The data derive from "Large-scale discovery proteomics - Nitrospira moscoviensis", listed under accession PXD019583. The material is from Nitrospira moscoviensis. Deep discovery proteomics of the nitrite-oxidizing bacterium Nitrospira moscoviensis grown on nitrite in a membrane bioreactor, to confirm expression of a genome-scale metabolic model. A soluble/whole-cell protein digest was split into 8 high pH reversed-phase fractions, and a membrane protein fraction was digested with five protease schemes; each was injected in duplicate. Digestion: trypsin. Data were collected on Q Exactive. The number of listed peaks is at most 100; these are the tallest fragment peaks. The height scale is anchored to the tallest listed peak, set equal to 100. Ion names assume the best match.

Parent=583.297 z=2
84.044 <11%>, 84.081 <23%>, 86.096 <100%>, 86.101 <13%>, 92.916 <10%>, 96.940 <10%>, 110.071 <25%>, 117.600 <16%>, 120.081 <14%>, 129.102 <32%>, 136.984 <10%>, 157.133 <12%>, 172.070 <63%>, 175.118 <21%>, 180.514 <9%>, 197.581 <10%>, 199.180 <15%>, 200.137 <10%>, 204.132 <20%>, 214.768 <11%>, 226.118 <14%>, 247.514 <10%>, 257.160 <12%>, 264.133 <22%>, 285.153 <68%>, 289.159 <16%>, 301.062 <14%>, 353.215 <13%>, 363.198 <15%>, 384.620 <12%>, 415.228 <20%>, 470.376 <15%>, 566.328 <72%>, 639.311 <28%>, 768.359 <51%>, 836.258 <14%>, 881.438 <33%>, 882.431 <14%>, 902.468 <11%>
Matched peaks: y4 at 415.23 | y6 +SH at 639.31 | y7 +E at 768.36 | y8 +I at 881.44 | b2 +NG at 172.07 | b3 +L at 285.15 | y1-H2O at 129.10 | a3 at 257.16 | immonium E-H2O at 84.04 | immonium K-NH3 at 84.08 | immonium L/I at 86.10 | immonium H at 110.07
ID: NGLIESHNGPK
Confidence: secure, 99%
Also possible: none
Modified residues: none
Chemical formula: C49H80N16O17
Bonds covered: 5 of 10
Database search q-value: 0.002
Taxon: Nitrospira moscoviensis
Measured neutral mass: 1164.579 Da